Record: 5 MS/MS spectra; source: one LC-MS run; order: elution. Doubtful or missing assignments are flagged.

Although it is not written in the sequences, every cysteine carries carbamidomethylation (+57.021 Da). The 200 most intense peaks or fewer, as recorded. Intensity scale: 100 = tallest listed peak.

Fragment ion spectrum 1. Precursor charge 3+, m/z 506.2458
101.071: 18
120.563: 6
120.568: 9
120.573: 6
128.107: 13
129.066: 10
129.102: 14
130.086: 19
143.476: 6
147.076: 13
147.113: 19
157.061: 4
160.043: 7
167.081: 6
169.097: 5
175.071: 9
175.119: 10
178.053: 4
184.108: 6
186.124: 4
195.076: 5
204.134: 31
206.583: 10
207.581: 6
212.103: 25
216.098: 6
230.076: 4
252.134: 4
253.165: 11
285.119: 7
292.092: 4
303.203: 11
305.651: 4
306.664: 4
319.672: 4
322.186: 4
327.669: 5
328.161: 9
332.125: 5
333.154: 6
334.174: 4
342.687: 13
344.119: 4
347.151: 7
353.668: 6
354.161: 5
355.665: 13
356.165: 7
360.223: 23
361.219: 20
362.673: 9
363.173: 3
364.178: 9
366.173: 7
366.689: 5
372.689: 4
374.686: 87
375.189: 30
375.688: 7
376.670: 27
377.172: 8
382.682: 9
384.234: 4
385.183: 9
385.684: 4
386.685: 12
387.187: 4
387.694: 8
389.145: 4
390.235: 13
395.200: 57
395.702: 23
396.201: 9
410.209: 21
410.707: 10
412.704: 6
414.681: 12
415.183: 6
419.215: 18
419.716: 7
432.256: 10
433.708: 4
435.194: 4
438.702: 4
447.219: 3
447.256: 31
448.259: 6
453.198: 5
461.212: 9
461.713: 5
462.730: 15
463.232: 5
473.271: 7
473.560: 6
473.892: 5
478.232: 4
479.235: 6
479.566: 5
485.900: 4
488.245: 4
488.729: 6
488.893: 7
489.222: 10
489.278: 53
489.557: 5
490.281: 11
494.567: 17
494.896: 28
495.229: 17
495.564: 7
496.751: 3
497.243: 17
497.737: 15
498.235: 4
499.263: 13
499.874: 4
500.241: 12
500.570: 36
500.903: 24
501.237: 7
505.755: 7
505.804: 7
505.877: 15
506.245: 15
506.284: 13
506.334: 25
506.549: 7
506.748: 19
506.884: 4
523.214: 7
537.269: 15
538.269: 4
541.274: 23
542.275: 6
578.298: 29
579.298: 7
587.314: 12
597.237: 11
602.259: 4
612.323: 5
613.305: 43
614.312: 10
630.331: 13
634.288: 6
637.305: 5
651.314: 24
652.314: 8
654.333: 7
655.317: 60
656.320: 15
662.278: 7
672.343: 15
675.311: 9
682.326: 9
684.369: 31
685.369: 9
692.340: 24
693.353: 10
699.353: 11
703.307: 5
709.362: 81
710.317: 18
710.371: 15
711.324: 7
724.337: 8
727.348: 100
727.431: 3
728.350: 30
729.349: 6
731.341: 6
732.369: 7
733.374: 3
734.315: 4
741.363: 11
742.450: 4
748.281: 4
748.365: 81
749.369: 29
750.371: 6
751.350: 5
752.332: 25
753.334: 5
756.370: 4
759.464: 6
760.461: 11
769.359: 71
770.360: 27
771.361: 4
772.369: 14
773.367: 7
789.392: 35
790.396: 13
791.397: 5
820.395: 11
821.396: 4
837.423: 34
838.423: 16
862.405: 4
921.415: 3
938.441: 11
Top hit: unknown

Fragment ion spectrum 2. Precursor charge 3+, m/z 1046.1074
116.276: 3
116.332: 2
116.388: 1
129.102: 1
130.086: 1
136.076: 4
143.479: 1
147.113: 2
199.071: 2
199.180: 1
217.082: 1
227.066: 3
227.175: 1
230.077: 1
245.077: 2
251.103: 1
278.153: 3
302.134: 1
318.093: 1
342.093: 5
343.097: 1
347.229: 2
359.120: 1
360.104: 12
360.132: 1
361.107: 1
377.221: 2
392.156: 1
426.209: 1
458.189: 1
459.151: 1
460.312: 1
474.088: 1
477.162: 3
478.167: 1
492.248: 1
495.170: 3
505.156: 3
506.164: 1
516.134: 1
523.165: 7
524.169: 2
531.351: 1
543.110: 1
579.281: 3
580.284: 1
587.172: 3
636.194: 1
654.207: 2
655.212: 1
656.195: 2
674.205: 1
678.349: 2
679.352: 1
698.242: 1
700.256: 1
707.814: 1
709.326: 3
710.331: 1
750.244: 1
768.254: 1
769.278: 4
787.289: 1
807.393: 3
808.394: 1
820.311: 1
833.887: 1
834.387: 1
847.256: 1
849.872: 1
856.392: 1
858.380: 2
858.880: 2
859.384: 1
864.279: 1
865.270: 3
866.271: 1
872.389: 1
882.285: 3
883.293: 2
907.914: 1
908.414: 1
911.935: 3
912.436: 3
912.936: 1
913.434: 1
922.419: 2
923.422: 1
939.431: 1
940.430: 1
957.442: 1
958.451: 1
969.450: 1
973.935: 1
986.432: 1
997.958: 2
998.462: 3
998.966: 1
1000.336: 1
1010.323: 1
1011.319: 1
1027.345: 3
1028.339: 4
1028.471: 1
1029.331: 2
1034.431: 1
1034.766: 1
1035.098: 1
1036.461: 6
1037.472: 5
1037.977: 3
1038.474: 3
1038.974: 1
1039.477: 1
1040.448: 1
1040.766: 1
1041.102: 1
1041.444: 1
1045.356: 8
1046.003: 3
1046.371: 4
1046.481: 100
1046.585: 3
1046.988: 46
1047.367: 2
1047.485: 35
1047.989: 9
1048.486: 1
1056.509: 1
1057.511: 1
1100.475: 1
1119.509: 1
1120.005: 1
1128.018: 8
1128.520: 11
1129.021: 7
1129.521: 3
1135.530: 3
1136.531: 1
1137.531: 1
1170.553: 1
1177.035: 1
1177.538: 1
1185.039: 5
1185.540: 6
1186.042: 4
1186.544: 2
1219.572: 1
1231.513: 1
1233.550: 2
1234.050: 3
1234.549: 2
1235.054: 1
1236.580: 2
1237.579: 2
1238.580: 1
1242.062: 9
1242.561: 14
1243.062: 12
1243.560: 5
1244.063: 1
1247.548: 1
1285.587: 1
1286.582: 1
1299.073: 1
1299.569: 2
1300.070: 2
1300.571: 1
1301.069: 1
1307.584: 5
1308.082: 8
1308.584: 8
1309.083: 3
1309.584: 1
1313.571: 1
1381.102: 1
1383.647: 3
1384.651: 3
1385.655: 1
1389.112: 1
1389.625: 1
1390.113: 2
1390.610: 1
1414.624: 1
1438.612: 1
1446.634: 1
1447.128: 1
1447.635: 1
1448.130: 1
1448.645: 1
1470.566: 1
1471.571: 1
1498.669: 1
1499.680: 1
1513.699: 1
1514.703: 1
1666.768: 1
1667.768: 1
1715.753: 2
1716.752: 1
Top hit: [+42.0106]-SDDYMNNYPGDRPADFTVNDEVSDVMK
Match confidence: 85%
Calculated mass: 3135.3074 Da
Bond coverage: 23 of 26
Protein match: Condensin complex subunit dpy-26 (dpy-26, G5EGE9)
Protein's organism: Caenorhabditis elegans
Peak labels:
* 129.10 = y1-H2O
* 130.09 = y1-NH3
* 136.08 = immonium Y
* 147.11 = y1
* 217.08 = a2
* 227.07 = b2-H2O
* 230.08 = ND internal
* 245.08 = b2
* 278.15 = y2
* 302.13 = VSD internal
* 342.09 = b3-H2O
* 343.10 = b3-H2O iso1
* 359.12 = NDE internal
* 360.10 = b3
* 360.13 = MNN internal
* 361.11 = b3 iso1
* 377.22 = y3
* 392.16 = NNY internal
* 426.21 = PGDR internal
* 458.19 = VNDE internal
* 492.25 = y4
* 495.17 = a4
* 505.16 = b4-H2O
* 523.17 = b4
* 524.17 = b4 iso1
* 579.28 = y5
* 580.28 = y5 iso1
* 636.19 = b5-H2O
* 654.21 = b5
* 655.21 = b5 iso1
* 678.35 = y6
* 679.35 = y6 iso1
* 750.24 = b6-H2O
* 768.25 = b6
* 807.39 = y7
* 808.39 = y7 iso1
* 833.89 = y15²⁺
* 834.39 = y15²⁺ iso1
* 864.28 = b7-H2O
* 865.27 = b7-NH3
* 866.27 = b7-NH3 iso1
* 911.94 = y16²⁺
* 912.44 = y16²⁺ iso1
* 912.94 = y16²⁺ iso2
* 913.43 = y16²⁺ iso3
* 922.42 = y8
* 923.42 = y8 iso1
* 969.45 = y17²⁺
* 997.96 = y18²⁺
* 998.46 = y18²⁺ iso1
* 998.97 = y18²⁺ iso2
* 1027.35 = b8-H2O
* 1028.34 = b8-NH3
* 1036.46 = y9
* 1037.47 = y9 iso1
* 1038.47 = y9 iso2
* 1039.48 = y9 iso3
* 1119.51 = y20-NH3²⁺
* 1120.01 = y20-NH3²⁺ iso1
* 1128.02 = y20²⁺
* 1128.52 = y20²⁺ iso1
* 1129.02 = y20²⁺ iso2
* 1129.52 = y20²⁺ iso3
* 1135.53 = y10
* 1136.53 = y10 iso1
* 1137.53 = y10 iso2
* 1185.04 = y21²⁺
* 1185.54 = y21²⁺ iso1
* 1186.04 = y21²⁺ iso2
* 1186.54 = y21²⁺ iso3
* 1233.55 = y22-NH3²⁺
* 1234.05 = y22-NH3²⁺ iso1
* 1234.55 = y22-NH3²⁺ iso2
* 1235.05 = y22-NH3²⁺ iso3
* 1236.58 = y11
* 1237.58 = y11 iso1
* 1238.58 = y11 iso2
* 1242.06 = y22²⁺
* 1242.56 = y22²⁺ iso1
* 1243.06 = y22²⁺ iso2
* 1243.56 = y22²⁺ iso3
* 1299.07 = y23-NH3²⁺
* 1299.57 = y23-NH3²⁺ iso1
* 1300.07 = y23-NH3²⁺ iso2
* 1300.57 = y23-NH3²⁺ iso3
* 1307.58 = y23²⁺
* 1308.08 = y23²⁺ iso1
* 1308.58 = y23²⁺ iso2
* 1309.08 = y23²⁺ iso3
* 1383.65 = y12
* 1384.65 = y12 iso1
* 1385.66 = y12 iso2
* 1389.11 = y24²⁺
* 1389.63 = y24²⁺ iso1
* 1446.63 = y25²⁺
* 1447.13 = y25²⁺ iso1
* 1447.64 = y25²⁺ iso2
* 1448.13 = y25²⁺ iso3
* 1470.57 = b12
* 1471.57 = b12 iso1
* 1498.67 = y13
* 1499.68 = y13 iso1
* 1666.77 = y15
* 1667.77 = y15 iso1

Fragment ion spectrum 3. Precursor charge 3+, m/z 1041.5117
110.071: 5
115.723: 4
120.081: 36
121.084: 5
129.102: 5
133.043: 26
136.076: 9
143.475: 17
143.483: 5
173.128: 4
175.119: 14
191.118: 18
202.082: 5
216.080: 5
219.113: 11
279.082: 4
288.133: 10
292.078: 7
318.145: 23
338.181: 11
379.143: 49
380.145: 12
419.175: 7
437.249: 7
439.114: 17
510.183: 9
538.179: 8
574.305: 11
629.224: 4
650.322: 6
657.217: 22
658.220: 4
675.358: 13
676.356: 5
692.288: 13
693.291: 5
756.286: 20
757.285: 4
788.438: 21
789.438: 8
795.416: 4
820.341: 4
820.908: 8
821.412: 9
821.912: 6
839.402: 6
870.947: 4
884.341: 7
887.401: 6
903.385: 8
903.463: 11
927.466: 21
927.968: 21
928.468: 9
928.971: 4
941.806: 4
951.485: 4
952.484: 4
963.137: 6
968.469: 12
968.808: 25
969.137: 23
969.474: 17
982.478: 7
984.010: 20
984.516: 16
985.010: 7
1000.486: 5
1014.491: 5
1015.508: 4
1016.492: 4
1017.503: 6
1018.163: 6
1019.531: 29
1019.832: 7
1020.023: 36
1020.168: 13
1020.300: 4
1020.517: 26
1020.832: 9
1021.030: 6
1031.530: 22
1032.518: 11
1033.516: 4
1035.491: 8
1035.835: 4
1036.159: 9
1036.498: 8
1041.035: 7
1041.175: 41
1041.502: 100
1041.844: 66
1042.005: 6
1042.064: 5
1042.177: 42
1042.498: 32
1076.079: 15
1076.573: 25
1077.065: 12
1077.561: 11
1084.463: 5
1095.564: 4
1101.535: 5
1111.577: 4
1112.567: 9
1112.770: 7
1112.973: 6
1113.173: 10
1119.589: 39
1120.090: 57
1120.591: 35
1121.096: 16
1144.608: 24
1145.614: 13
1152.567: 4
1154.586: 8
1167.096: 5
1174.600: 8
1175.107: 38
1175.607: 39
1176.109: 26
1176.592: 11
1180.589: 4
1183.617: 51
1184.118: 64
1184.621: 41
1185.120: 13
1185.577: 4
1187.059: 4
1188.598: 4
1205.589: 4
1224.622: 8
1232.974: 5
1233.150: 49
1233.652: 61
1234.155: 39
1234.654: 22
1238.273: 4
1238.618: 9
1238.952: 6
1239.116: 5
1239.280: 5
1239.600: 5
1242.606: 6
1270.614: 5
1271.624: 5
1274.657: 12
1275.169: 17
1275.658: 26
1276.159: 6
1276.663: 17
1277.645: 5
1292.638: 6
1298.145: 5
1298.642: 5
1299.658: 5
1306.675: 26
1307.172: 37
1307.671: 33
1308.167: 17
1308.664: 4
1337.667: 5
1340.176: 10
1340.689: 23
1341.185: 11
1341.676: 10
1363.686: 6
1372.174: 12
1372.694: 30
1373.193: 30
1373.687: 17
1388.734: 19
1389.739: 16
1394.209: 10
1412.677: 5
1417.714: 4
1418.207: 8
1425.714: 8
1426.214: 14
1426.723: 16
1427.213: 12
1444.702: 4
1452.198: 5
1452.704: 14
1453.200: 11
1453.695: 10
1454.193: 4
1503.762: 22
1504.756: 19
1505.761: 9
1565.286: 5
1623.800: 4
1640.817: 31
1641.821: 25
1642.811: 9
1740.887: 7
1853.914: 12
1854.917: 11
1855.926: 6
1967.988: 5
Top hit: AFCMM[+15.9949]VQSLAINVHDLMLQDITHVYR at M+1
Match confidence: 98%
Calculated mass: 3120.5017 Da
Bond coverage: 22 of 25
Protein match: Condensin complex subunit 1 (dpy-28, Q9U2M1)
Protein's organism: Caenorhabditis elegans
Peak labels:
* 110.07 = immonium H
* 120.08 = immonium F
* 121.08 = immonium F iso1
* 133.04 = immonium C(cam)
* 136.08 = immonium Y
* 175.12 = y1
* 191.12 = a2
* 219.11 = b2
* 279.08 = MM[+15.9949] internal
* 292.08 = CM internal
* 338.18 = y2
* 379.14 = b3
* 380.15 = b3 iso1
* 437.25 = y3
* 439.11 = CMM[+15.9949] internal
* 510.18 = b4
* 538.18 = CMM[+15.9949]V internal
* 574.31 = y4
* 629.22 = a5
* 657.22 = b5
* 658.22 = b5 iso1
* 675.36 = y5
* 676.36 = y5 iso1
* 692.29 = b6-CH4SO
* 693.29 = b6-CH4SO iso1
* 756.29 = b6
* 757.29 = b6 iso1
* 788.44 = y6
* 789.44 = y6 iso1
* 820.34 = b7-CH4SO
* 820.91 = y13²⁺
* 821.41 = y13²⁺ iso1
* 821.91 = y13²⁺ iso2
* 884.34 = b7
* 903.46 = y7
* 927.47 = y15²⁺
* 927.97 = y15²⁺ iso1
* 928.47 = y15²⁺ iso2
* 928.97 = y15²⁺ iso3
* 968.47 = y24³⁺
* 968.81 = y24³⁺ iso1
* 969.14 = y24³⁺ iso2
* 969.47 = y24³⁺ iso3
* 984.01 = y16²⁺
* 984.52 = y16²⁺ iso1
* 985.01 = y16²⁺ iso2
* 1014.49 = y8-NH3
* 1019.53 = y17²⁺
* 1031.53 = y8
* 1035.49 = precursor-NH3³⁺
* 1041.18 = precursor³⁺
* 1041.50 = precursor³⁺ iso1
* 1041.84 = precursor³⁺ iso2
* 1042.18 = precursor³⁺ iso3
* 1076.08 = y18²⁺
* 1076.57 = y18²⁺ iso1
* 1077.07 = y18²⁺ iso2
* 1077.56 = y18²⁺ iso3
* 1084.46 = b9
* 1119.59 = y19²⁺
* 1120.09 = y19²⁺ iso1
* 1120.59 = y19²⁺ iso2
* 1121.10 = y19²⁺ iso3
* 1144.61 = y9
* 1145.61 = y9 iso1
* 1174.60 = y20-H2O²⁺
* 1175.11 = y20-NH3²⁺
* 1175.61 = y20-NH3²⁺ iso1
* 1176.11 = y20-NH3²⁺ iso2
* 1183.62 = y20²⁺
* 1184.12 = y20²⁺ iso1
* 1184.62 = y20²⁺ iso2
* 1185.12 = y20²⁺ iso3
* 1224.62 = y21-NH3²⁺
* 1233.15 = y21²⁺
* 1233.65 = y21²⁺ iso1
* 1234.16 = y21²⁺ iso2
* 1234.65 = y21²⁺ iso3
* 1298.15 = y22-NH3²⁺
* 1298.64 = y22-NH3²⁺ iso1
* 1306.68 = y22²⁺
* 1307.17 = y22²⁺ iso1
* 1307.67 = y22²⁺ iso2
* 1308.17 = y22²⁺ iso3
* 1363.69 = y23-NH3²⁺
* 1372.17 = y23²⁺
* 1388.73 = y11
* 1389.74 = y11 iso1
* 1452.20 = y24²⁺
* 1452.70 = y24²⁺ iso1
* 1453.20 = y24²⁺ iso2
* 1453.70 = y24²⁺ iso3
* 1503.76 = y12
* 1504.76 = y12 iso1
* 1505.76 = y12 iso2
* 1623.80 = y13-NH3
* 1640.82 = y13
* 1641.82 = y13 iso1
* 1642.81 = y13 iso2
* 1853.91 = y15
* 1854.92 = y15 iso1
* 1855.93 = y15 iso2

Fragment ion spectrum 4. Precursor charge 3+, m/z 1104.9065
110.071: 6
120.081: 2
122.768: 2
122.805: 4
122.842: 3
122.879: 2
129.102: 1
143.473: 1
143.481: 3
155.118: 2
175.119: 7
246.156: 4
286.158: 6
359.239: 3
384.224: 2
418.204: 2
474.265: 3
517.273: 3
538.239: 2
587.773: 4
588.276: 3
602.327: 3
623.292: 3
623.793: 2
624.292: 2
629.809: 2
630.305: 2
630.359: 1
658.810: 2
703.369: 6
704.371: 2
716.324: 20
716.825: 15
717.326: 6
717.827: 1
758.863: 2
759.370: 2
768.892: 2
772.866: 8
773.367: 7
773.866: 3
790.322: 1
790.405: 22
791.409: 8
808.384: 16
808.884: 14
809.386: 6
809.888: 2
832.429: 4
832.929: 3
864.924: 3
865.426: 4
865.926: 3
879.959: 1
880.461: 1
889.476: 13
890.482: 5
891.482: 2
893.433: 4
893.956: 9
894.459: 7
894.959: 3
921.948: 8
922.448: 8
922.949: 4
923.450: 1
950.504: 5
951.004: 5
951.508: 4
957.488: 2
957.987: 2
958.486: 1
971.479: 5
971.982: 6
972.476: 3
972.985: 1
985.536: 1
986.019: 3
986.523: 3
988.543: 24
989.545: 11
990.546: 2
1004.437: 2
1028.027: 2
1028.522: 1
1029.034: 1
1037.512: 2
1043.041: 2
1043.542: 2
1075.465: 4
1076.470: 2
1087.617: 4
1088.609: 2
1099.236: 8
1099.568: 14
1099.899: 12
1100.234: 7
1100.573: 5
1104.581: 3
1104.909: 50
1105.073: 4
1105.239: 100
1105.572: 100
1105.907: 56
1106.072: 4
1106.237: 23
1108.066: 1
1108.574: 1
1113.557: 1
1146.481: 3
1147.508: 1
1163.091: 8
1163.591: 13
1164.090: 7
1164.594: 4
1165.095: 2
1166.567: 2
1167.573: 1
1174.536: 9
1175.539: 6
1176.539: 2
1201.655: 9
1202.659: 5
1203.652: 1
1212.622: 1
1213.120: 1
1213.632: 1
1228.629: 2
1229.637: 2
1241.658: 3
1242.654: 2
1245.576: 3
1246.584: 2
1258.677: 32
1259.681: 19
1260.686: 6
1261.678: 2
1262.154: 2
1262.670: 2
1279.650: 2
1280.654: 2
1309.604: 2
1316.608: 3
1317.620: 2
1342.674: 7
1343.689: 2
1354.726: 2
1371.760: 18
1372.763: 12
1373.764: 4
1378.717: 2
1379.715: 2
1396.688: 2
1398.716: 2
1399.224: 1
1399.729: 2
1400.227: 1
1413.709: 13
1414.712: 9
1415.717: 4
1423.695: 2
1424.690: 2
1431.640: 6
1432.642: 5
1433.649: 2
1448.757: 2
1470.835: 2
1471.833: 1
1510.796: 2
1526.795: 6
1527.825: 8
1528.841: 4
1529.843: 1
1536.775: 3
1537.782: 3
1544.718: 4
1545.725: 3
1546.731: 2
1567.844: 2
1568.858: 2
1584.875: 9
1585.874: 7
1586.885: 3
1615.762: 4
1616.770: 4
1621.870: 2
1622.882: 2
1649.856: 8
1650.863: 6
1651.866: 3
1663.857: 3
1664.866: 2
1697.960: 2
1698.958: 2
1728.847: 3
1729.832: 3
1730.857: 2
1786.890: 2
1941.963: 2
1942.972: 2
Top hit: unknown

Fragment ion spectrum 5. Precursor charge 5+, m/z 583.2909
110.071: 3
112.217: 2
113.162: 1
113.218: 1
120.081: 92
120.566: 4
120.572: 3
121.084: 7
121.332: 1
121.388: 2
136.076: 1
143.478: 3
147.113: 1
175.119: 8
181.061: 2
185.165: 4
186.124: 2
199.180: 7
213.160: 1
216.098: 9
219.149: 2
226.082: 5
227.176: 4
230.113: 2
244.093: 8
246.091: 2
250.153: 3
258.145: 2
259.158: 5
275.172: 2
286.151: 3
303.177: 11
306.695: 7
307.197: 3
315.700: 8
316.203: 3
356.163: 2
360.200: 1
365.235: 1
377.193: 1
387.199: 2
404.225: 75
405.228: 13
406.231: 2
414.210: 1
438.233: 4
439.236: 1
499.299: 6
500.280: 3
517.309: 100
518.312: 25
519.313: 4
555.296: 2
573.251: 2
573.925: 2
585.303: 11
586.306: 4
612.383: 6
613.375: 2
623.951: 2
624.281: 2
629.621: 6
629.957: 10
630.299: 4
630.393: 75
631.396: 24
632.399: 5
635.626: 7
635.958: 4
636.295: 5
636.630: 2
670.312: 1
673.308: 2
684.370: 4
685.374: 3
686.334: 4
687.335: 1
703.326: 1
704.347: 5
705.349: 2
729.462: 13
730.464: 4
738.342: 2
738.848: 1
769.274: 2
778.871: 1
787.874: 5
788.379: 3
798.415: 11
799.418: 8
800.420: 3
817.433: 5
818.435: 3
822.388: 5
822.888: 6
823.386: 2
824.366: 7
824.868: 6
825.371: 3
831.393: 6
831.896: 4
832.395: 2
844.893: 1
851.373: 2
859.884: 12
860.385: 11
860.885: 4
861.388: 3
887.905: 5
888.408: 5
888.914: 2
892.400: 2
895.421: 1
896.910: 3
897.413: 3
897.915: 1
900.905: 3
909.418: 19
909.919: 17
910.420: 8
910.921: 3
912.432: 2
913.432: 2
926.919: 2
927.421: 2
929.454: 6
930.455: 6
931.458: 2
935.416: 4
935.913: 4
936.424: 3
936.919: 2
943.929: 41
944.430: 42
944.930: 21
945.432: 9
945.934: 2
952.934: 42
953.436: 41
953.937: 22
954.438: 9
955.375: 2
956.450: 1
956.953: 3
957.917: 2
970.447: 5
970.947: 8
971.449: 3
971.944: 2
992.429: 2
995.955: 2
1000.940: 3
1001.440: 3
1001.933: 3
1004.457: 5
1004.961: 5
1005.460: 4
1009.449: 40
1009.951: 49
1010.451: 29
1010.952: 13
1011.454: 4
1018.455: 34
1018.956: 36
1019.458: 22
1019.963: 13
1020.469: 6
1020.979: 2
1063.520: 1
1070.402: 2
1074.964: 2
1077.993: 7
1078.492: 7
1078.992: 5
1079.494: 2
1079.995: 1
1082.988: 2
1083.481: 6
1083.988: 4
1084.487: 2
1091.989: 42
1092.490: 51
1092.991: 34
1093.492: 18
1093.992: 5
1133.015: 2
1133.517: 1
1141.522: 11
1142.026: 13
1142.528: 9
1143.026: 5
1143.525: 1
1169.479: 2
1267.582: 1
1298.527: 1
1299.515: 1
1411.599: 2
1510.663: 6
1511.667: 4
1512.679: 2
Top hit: NESGEDHSVDVELVHAVSMFVILTQR at M+1
Match confidence: 99%
Calculated mass: 2910.4182 Da
Bond coverage: 18 of 25
Protein match: Condensin complex subunit 1 (dpy-28, Q9U2M1)
Protein's organism: Caenorhabditis elegans
Peak labels:
* 110.07 = immonium H
* 120.08 = immonium F
* 121.08 = immonium F iso1
* 175.12 = y1
* 185.17 = LV-CO internal
* 199.18 = IL-CO internal
* 213.16 = LV internal
* 216.10 = a2
* 226.08 = b2-H2O
* 227.18 = IL internal
* 230.11 = TQ internal
* 244.09 = b2
* 250.15 = y4-H2O²⁺
* 258.15 = AVS internal
* 259.16 = y4²⁺
* 286.15 = y2-NH3
* 303.18 = y2
* 306.70 = y5-H2O²⁺
* 307.20 = y5-H2O²⁺ iso1
* 315.70 = y5²⁺
* 316.20 = y5²⁺ iso1
* 365.24 = y6²⁺
* 387.20 = y3-NH3
* 404.23 = y3
* 405.23 = y3 iso1
* 406.23 = y3 iso2
* 499.30 = y4-H2O
* 500.28 = y4-NH3
* 517.31 = y4
* 518.31 = y4 iso1
* 519.31 = y4 iso2
* 612.38 = y5-H2O
* 630.39 = y5
* 631.40 = y5 iso1
* 632.40 = y5 iso2
* 635.63 = b18³⁺
* 635.96 = b18³⁺ iso1
* 636.30 = b18³⁺ iso2
* 636.63 = b18³⁺ iso3
* 729.46 = y6
* 730.46 = y6 iso1
* 769.27 = b7
* 824.37 = b15²⁺
* 824.87 = b15²⁺ iso1
* 825.37 = b15²⁺ iso2
* 851.37 = b16-NH3²⁺
* 859.88 = b16²⁺
* 860.39 = b16²⁺ iso1
* 860.89 = b16²⁺ iso2
* 861.39 = b16²⁺ iso3
* 900.91 = b17-NH3²⁺
* 909.42 = b17²⁺
* 909.92 = b17²⁺ iso1
* 910.42 = b17²⁺ iso2
* 910.92 = b17²⁺ iso3
* 943.93 = b18-H2O²⁺
* 944.43 = b18-H2O²⁺ iso1
* 944.93 = b18-H2O²⁺ iso2
* 945.43 = b18-H2O²⁺ iso3
* 952.93 = b18²⁺
* 953.44 = b18²⁺ iso1
* 953.94 = b18²⁺ iso2
* 954.44 = b18²⁺ iso3
* 955.38 = b9
* 1009.45 = b19-H2O²⁺
* 1009.95 = b19-H2O²⁺ iso1
* 1010.45 = b19-H2O²⁺ iso2
* 1010.95 = b19-H2O²⁺ iso3
* 1018.46 = b19²⁺
* 1018.96 = b19²⁺ iso1
* 1019.46 = b19²⁺ iso2
* 1019.96 = b19²⁺ iso3
* 1070.40 = b10
* 1082.99 = b20-H2O²⁺
* 1083.48 = b20-NH3²⁺
* 1083.99 = b20-NH3²⁺ iso1
* 1084.49 = b20-NH3²⁺ iso2
* 1091.99 = b20²⁺
* 1092.49 = b20²⁺ iso1
* 1092.99 = b20²⁺ iso2
* 1093.49 = b20²⁺ iso3
* 1133.02 = b21-NH3²⁺
* 1133.52 = b21-NH3²⁺ iso1
* 1141.52 = b21²⁺
* 1142.03 = b21²⁺ iso1
* 1142.53 = b21²⁺ iso2
* 1143.03 = b21²⁺ iso3
* 1169.48 = b11
* 1411.60 = b13
* 1510.66 = b14
* 1511.67 = b14 iso1
* 1512.68 = b14 iso2

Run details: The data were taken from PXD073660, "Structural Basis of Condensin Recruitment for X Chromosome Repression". Origin (species): Caenorhabditis elegans. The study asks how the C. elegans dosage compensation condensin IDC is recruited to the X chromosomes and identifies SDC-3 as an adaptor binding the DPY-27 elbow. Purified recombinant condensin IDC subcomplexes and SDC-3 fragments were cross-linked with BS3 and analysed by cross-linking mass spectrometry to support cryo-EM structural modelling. Recombinant proteins cross-linked with 0.5 mM BS3, cross-linked bands excised from SDS-PAGE, in-gel trypsin digest; Vanquish Neo with 50 cm µPAC Neo column, 60 min gradient; Orbitrap Ascend DDA, stepped HCD. Sample conditions: treatment: BS3 cross-linking; dose: 0.5 mM BS3; extract: in-gel trypsin digest of cross-linked bands. Proteins were proteolysed with trypsin. The spectra were recorded on Orbitrap Ascend.